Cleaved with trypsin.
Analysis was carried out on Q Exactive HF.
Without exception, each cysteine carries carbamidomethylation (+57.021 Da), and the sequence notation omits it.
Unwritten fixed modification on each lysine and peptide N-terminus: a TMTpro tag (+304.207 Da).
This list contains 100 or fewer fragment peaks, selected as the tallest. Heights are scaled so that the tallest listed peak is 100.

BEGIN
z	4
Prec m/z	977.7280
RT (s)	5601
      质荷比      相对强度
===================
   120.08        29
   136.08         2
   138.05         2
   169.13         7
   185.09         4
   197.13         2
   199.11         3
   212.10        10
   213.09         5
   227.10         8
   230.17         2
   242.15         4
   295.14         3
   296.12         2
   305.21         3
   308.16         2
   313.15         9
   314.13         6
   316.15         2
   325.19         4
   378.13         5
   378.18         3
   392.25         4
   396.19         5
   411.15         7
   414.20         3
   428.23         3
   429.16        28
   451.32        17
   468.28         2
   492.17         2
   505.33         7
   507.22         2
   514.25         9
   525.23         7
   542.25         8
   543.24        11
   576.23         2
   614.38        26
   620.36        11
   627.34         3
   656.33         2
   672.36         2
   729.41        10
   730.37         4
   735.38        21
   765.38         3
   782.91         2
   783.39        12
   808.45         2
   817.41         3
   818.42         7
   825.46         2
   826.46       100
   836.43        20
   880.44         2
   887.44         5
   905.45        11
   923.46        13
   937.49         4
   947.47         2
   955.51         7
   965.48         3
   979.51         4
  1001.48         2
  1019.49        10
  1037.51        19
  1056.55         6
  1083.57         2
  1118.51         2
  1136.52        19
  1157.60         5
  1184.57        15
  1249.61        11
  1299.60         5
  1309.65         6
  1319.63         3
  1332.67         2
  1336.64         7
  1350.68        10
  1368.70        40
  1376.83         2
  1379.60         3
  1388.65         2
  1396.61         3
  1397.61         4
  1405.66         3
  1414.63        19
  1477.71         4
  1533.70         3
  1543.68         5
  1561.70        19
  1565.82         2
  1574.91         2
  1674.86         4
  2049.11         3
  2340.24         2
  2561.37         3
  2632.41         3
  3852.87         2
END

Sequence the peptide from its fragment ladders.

Precursor m/z 977.7280, charge 4+, neutral mass 3906.883 Da.

y series, reading in from the C-terminus, initial value water plus a proton (19.018):
y1 451.32: +432.30 = K(+304.21)
y2 614.38: +163.06 = Y
y3 729.41: +115.03 = D
y4 826.46: +97.05 = P
y5 955.51: +129.05 = E
y6 1056.55: +101.04 = T
y7 1157.60: +101.05 = T
y9 1368.70: +211.10 = a gap, perhaps N + P
Taking the last y ion from MH+ leaves 2539.19 = an open gap

Reading the b ions from the N-terminus, with a proton (1.007) as the start:
b1 392.25: +391.24 = S with the terminal +304.21
b2 505.33: +113.08 = L/I
b3 620.36: +115.03 = D
b4 735.38: +115.02 = D
b5 836.43: +101.05 = T
b6 923.46: +87.03 = S
b7 1037.51: +114.05 = N
b8 1184.57: +147.06 = F
b9 1299.60: +115.03 = D
b10 1414.63: +115.03 = D
b11 1561.70: +147.07 = F

b 1561.70 plus y 1368.70 differs from the neutral mass plus two protons by 978.50 = an open gap

Partial sequence: SLDDTSNFDDF[978.50 Da][211.10 Da]TTEPDYK. Leu and Ile weigh the same, so both are written L.

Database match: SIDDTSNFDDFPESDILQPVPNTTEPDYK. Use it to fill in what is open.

978.50 = PESDILQPV (calculated 978.502)
211.10 = PN (calculated 211.096)
Calculated mass 3906.882 Da; observed 3906.883 Da.

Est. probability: 99%
Fragment annotation:
ion	m/z
y(1)	451.32
y(2)	614.38
y(3)	729.41
y(4)	826.46
y(5)	955.51
y(6)	1056.55
y(7)	1157.60
y(9)	1368.70
y(11)(2+)	782.91
b(1)	392.25
b(2)	505.33
b(3)	620.36
b(4)	735.38
b(5)	836.43
b(6)	923.46
b(7)	1037.51
b(8)	1184.57
b(9)	1299.60
b(10)	1414.63
b(11)	1561.70
y(4)-H2O	808.45
y(5)-H2O	937.49
y(9)-H2O	1350.68
y(12)-H2O	1674.86
b(5)-H2O	818.42
b(6)-H2O	905.45
b(7)-H2O	1019.49
b(10)-H2O	1396.61
b(10)-NH3	1397.61
b(11)-H2O	1543.68
a(11)	1533.70
int(PV-CO)	169.13
int(PD-CO)	185.09
int(PV)	197.13
int(PE-CO)	199.11
int(PN)	212.10
int(PD)	213.09
int(PE)	227.10
int(LQ)	242.15
int(PNT-H2O)	295.14
int(PES-H2O)	296.12
int(PNT)	313.15
int(PES)	314.13
int(SDI)	316.15
int(QPV)	325.19
int(FDD)	378.13
int(PNTT)	414.20
int(PESD)	429.16
int(NFDD)	492.17
int(PESDI)	542.25
int(PNTTE)	543.24
imm(F)	120.08
imm(Y)	136.08
intact tag	305.21